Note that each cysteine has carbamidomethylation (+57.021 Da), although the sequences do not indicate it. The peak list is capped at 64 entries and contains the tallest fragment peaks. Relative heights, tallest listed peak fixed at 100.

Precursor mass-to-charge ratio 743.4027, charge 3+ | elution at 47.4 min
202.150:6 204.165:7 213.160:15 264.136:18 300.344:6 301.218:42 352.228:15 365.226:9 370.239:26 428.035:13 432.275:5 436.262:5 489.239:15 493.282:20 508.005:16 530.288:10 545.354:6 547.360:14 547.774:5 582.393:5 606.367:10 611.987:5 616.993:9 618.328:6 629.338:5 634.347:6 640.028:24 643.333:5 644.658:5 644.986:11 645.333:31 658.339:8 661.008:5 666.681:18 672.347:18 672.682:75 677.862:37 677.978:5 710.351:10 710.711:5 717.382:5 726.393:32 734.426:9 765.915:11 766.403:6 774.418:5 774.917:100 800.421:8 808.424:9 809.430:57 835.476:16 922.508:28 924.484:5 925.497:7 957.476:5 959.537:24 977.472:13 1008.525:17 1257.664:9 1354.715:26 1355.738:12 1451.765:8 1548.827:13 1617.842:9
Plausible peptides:
- VIPAK(+4)S(ph)PPPPTHSTQLGAPSR(+6): confident, 99%
Theoretical neutral mass: 2227.1760 Da
Precursor error: +4.6 ppm
Share of listed intensity explained: 65%
Cleavages seen: 14 of 20
Marked peaks:
- 365.23: y3
- 436.26: y4
- 493.28: y5
- 606.37: y6
- 734.43: y7
- 835.48: y8
- 922.51: y9
- 530.29: y10++
- 1257.66: y12
- 629.34: y12++
- 1354.72: y13
- 677.86: y13++
- 1451.77: y14
- 726.39: y14++
- 1548.83: y15
- 774.92: y15++
- 924.48: y17++
- 1008.53: y19++
- 672.68: y19+++
- 213.16: b2
- 717.38: y14-H2O++
- 765.92: y15-H2O++
- 766.40: y15-NH3++
- 1617.84: y16-H3PO4
- 809.43: y16-H3PO4++
- 959.54: y19-H3PO4++
- 582.39: b6-H3PO4
- 645.33: b12-NH3++
- 204.17: int. AK(+4)
- 301.22: int. PAK(+4)

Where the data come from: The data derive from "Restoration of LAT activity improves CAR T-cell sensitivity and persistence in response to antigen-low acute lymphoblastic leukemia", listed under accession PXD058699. The biological material was derived from Homo sapiens. The sample: strain: Jurkat (CD22BBz CAR clone) co-incubated with NALM6; material: cells; time: 15 min co-incubation; extract: phosphopeptides (TiO2 and Fe-NTA enrichment); fraction: high pH fraction 11. Digestion of the proteins employed trypsin. MS/MS on Q Exactive HF-X, fragmentation by HCD.